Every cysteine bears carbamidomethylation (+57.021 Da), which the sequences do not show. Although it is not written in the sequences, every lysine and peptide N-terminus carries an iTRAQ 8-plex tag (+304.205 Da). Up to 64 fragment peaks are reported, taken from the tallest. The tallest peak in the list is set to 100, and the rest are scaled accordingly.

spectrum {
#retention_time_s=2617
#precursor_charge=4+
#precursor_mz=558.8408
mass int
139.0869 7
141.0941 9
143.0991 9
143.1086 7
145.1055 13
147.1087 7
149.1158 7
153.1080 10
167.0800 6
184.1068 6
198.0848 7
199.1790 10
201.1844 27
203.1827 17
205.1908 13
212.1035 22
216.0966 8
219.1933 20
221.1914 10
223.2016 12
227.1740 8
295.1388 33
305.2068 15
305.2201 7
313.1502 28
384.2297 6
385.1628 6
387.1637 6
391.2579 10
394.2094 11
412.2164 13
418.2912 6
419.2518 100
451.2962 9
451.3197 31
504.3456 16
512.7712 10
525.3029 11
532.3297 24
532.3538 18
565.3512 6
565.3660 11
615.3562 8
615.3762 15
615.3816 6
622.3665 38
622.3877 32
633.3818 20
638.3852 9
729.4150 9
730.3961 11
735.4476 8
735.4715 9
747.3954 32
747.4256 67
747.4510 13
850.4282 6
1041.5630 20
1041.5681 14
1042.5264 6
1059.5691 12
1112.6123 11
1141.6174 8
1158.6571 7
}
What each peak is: y1 (451.32), y2 (565.37), y3 (622.39), y4 (735.47), b1 (419.25), b2 (532.33), b3 (633.38), b4 (747.43), b7 (1059.57), b8 (1158.66), b3-H2O (615.38), b4-H2O (729.42), b4-NH3 (730.40), b7-H2O (1041.56), b7-NH3 (1042.53), b8-NH3 (1141.62), a1 (391.26), a2 (504.35), int(NP-CO) (184.11), int(II-CO) (199.18), int(NP) (212.10), int(TN) (216.10), int(II) (227.17), int(TNP-H2O) (295.14), int(TNP) (313.15), int(PNTV) (412.22), int(PNTVI) (525.30), int(PNTVII) (638.39)
Top candidate: NLTNPNTVIILIGNK
Confidence in the match: high
Chemical formula: C86[13C]14H174N26[15N]2O28; Monoisotopic mass: 2231.3463 Da; Precursor error: -5.4 ppm; Bond coverage: 10 of 14

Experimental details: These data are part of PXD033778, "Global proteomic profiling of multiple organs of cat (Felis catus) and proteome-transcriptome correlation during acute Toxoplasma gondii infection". The biological source of the sample is Felis catus. Conditions of this sample: time: 7 days post-infection. Enzymatic digestion was performed using trypsin. Acquisition was done on TripleTOF 5600.